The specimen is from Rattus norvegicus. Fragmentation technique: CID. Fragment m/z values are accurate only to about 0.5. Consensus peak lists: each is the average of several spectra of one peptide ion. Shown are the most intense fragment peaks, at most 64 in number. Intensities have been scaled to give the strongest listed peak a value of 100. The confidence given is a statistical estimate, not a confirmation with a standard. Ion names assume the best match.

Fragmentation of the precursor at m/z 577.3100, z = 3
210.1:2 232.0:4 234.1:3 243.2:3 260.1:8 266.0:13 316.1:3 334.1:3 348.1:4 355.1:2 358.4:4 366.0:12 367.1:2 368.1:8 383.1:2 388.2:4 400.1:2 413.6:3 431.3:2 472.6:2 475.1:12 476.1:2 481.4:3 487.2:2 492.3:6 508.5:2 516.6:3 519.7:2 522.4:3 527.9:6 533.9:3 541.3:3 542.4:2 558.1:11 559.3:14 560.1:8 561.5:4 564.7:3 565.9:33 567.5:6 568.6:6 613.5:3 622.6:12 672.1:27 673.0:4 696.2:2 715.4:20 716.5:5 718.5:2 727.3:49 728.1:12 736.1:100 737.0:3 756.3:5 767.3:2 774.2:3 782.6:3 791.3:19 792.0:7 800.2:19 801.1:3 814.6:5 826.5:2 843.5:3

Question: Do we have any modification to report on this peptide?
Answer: No, nothing to report.

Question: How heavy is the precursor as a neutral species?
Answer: The m/z less the proton mass (1.00728), all multiplied by 3, is 1728.908 Da.

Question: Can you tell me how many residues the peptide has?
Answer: 15 residues in total.

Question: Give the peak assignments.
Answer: [(715.4, "y6"), (843.5, "y7"), (522.4, "y9^2+"), (558.1, "y10^2+"), (622.6, "y11^2+"), (736.1, "y13^2+"), (800.2, "y14^2+"), (260.1, "b2"), (487.2, "b4"), (774.2, "b7"), (672.1, "y12^2+ or b12^2+"), (727.3, "y13-H2O^2+ or y13-NH3^2+"), (791.3, "y14-H2O^2+ or y14-NH3^2+"), (716.5, "y6 isotope")]

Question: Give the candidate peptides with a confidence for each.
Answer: MQQVEASLQPETLKK (prob. 0.99)